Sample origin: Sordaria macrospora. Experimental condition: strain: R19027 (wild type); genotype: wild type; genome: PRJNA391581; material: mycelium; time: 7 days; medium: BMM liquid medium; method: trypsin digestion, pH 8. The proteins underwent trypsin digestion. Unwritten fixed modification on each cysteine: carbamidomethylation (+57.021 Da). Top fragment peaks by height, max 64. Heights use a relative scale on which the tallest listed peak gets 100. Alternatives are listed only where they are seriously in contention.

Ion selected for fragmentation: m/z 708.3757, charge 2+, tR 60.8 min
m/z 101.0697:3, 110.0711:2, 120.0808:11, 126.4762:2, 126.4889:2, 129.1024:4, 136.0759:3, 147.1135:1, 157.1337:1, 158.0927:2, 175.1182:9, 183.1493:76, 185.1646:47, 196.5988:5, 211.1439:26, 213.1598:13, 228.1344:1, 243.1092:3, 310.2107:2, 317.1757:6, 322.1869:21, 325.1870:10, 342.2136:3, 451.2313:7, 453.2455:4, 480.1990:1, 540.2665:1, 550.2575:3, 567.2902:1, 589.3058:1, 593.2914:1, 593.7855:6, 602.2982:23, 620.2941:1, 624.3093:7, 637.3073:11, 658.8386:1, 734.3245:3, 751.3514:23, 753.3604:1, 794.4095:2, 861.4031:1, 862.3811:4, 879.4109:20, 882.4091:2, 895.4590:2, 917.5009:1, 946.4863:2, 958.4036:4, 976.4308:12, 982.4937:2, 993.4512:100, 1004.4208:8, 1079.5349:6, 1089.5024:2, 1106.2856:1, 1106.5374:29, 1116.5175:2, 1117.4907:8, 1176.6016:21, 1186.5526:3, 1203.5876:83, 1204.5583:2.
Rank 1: VIPINQNWEFR
Match confidence: almost certain
Modifications: none; Theoretical neutral mass: 1414.7357 Da; Error: +0.8 ppm; Intensity explained: 84%; Order not fixed by the main ion series: none
Peak identities: y1 at 175.1182; y2 at 322.1869; y3 at 451.2313; y4 at 637.3073; y5 at 751.3514; y6 at 879.4109; y7 at 993.4512; y8 at 1106.5374; y9 at 1203.5876; y9(2+) at 602.2982; y10(2+) at 658.8386; b2 at 213.1598; b3 at 310.2107; y1-17 at 158.0927; y5-17 at 734.3245; y6-18 at 861.4031; y6-17 at 862.3811; y7-17 at 976.4308; y8-17 at 1089.5024; y9-17 at 1186.5526; y9-18(2+) at 593.2914; y9-17(2+) at 593.7855; a2 at 185.1646; int IP-28 at 183.1493; int IP at 211.1439; int IN at 228.1344; int NQ at 243.1092; int PIN at 325.1870; int PINQ at 453.2455; int PINQN at 567.2902; immonium Q at 101.0697; immonium F at 120.0808